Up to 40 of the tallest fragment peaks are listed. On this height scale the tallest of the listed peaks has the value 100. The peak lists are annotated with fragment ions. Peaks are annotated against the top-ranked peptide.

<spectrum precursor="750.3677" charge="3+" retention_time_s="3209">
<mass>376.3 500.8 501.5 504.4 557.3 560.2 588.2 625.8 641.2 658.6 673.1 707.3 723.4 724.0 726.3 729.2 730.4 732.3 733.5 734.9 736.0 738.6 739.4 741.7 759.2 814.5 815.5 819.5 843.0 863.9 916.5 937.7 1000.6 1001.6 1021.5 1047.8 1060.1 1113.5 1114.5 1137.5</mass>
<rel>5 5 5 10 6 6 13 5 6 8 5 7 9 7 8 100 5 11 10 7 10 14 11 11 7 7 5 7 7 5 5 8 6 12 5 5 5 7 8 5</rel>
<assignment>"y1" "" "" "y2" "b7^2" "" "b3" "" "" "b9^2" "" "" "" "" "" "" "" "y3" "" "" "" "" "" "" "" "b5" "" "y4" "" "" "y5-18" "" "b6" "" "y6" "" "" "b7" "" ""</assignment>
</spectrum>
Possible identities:
1. [TMT6plex]-QETPEWLDSDSC[Nethylmaleimide]QK[TMT6plex]	0.99
PTMs: a TMT 6/10/11-plex tag on the N-terminus, N-ethylmaleimide on C12 and a TMT 6/10/11-plex tag on K14 | Formula: C91[13C]8H151N21[15N]2O34S | Calculated mass: 2248.0724 Da | Precursor mass error: +4.0 ppm | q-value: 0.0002 | From protein: WD repeat and FYVE domain-containing protein 2 (Wdfy2, Q8BUB4) | Residues: 276-289 | Organism: Mus musculus | Order not shown by the fragments: Q1-T3, P4-E5

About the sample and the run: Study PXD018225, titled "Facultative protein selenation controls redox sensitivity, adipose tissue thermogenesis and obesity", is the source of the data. Material from Mus musculus was analysed. Enzymatic digestion was performed using trypsin. Instrument used: LTQ Orbitrap Velos. Fragmentation used: CID. MS2 resolution: low (0.5 m/z tolerance).